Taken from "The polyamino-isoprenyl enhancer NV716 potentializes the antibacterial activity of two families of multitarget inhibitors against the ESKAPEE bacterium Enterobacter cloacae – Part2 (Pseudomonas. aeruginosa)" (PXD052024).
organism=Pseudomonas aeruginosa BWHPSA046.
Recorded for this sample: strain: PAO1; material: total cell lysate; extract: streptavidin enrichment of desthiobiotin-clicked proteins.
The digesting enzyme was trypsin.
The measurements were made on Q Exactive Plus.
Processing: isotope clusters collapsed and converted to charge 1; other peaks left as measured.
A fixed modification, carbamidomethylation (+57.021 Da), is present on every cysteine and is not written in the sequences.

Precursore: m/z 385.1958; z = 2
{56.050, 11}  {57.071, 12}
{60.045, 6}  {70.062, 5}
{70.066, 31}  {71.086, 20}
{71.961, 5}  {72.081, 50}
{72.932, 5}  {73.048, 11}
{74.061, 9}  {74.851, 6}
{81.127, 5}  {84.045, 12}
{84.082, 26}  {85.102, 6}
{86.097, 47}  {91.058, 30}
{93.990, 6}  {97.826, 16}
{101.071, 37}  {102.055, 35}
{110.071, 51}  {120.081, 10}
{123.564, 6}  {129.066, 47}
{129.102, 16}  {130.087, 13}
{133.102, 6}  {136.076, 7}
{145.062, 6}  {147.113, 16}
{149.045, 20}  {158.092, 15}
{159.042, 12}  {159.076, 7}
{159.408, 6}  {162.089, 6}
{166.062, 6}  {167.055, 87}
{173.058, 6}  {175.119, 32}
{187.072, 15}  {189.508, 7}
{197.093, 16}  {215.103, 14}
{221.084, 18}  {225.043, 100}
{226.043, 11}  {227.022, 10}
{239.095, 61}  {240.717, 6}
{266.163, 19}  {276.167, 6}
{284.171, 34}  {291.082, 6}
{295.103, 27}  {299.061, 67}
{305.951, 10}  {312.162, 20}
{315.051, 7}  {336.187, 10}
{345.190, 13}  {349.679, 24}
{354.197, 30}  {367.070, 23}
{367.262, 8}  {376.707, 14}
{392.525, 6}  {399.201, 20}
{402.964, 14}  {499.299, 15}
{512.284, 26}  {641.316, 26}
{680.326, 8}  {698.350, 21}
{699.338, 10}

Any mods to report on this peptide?
No, nothing to report.

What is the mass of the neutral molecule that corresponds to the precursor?
Applying (m/z − 1.00728) × 2 yields 768.377 Da.

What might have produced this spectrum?
AGELDHK
Conf.: 0.99
Other possibilities: none

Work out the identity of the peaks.
84.045 immonium E-H2O, 84.082 immonium K-NH3, 86.097 immonium L/I, 101.071 a2+, 102.055 immonium E, 110.071 immonium H, 129.066 b2+, 129.102 y1-H2O+, 130.087 y1-NH3+, 147.113 y1+, 266.163 y2-H2O+, 284.171 y2+, 312.162 y5-H2O++, 349.679 y6++, 399.201 y3+, 512.284 y4+, 641.316 y5+, 680.326 y6-H2O+, 698.350 y6+

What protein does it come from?
Fatty acid oxidation complex subunit alpha (fadB, Q9HZJ2), residues 207 to 213.